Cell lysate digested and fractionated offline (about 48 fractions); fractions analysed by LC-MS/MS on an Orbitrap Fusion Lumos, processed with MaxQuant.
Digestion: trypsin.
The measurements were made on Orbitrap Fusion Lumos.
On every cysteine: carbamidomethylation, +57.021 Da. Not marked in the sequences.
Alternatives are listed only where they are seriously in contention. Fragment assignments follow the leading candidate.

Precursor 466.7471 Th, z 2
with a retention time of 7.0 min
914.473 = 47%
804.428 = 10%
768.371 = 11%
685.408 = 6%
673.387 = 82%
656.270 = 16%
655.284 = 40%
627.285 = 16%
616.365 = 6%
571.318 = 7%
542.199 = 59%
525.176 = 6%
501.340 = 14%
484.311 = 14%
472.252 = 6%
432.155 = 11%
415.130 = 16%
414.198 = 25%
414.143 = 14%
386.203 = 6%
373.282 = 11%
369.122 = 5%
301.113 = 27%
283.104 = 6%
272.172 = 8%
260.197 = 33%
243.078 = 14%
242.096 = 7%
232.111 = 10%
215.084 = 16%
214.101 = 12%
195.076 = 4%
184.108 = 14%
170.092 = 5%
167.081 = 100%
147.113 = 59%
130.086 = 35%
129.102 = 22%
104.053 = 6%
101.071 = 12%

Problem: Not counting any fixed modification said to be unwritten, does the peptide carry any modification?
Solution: No modifications to list.

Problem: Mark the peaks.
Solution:
* 147.113 = y1 +K
* 260.197 = y2 +I
* 373.282 = y3 +L
* 501.340 = y4 +Q
* 616.365 = y5 +D
* 673.387 = y6 +G
* 804.428 = y7 +M
* 432.155 = b4
* 129.102 = y1-H2O
* 130.086 = y1-NH3
* 484.311 = y4-NH3
* 242.096 = b2-H2O
* 243.078 = b2-NH3
* 414.143 = b4-H2O
* 415.130 = b4-NH3
* 542.199 = b5-H2O
* 655.284 = b6-H2O
* 656.270 = b6-NH3
* 768.371 = b7-H2O
* 101.071 = a1
* 232.111 = a2
* 301.113 = int(GDQ)
* 414.198 = int(GDQL)
* 104.053 = immonium M

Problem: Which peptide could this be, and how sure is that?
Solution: QMGDQLIK (0.99)

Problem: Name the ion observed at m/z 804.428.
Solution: m/z 804.428 represents y7, namely the last 7 residues (MGDQLIK), charge 1+.

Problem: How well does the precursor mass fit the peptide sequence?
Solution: From the calculated m/z, 466.7471, an error of -0.1 ppm follows.